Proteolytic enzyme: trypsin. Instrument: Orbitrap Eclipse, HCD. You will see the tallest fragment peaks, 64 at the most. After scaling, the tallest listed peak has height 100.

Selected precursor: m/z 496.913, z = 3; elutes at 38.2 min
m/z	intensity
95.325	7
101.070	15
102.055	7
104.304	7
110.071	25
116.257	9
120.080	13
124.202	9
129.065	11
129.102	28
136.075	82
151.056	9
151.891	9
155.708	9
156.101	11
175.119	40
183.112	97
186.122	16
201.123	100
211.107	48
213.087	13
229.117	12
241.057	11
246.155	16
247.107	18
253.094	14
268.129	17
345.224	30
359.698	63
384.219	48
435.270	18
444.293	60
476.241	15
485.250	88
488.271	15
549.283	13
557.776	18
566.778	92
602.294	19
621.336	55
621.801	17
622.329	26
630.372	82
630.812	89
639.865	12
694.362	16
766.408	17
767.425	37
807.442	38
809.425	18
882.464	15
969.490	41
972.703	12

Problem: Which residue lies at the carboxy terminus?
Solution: It is arginine (R).

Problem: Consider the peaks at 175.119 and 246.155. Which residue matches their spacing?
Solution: A residue mass of 71.037, that of alanine (A), matches the observed gap of 71.036.

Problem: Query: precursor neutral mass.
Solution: Multiplying (m/z − 1.00728) by 3 gives a neutral mass of 1487.717 Da.

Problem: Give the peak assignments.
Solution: 175.119: y(1) +R | 246.155: y(2) +A | 345.224: y(3) +V | 444.293: y(4) +V | 630.372: y(5) +W | 767.425: y(6) +H | 384.219: y(6)²⁺ | 882.464: y(7) +D | 969.490: y(8) +S | 485.250: y(8)²⁺ | 566.778: y(9)²⁺ +Y | 602.294: y(10)²⁺ +A | 630.812: y(11)²⁺ +G | 229.117: b(2) +EV | 476.241: y(8)-H2O²⁺ | 557.776: y(9)-H2O²⁺ | 621.801: y(11)-H2O²⁺ | 211.107: b(2)-H2O | 268.129: b(3)-H2O | 102.055: a(1) | 201.123: a(2) | 101.070: internal GA-CO | 129.065: internal GA | 253.094: internal DH | 110.071: immonium H | 136.075: immonium Y

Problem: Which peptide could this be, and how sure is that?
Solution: EVGAYSDHWVVAR 99%

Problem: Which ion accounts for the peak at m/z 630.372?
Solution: At m/z 630.372: y(5), corresponding to the last 5 residues (WVVAR), charge 1+.

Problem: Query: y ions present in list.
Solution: y1, y2, y3, y4, y5, y6, y7, y8, y9, y10 and y11.

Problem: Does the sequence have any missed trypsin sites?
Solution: Zero.

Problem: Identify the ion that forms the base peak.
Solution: That peak, m/z 201.123, is a(2): the first 2 residues (EV), charge 1+, minus CO.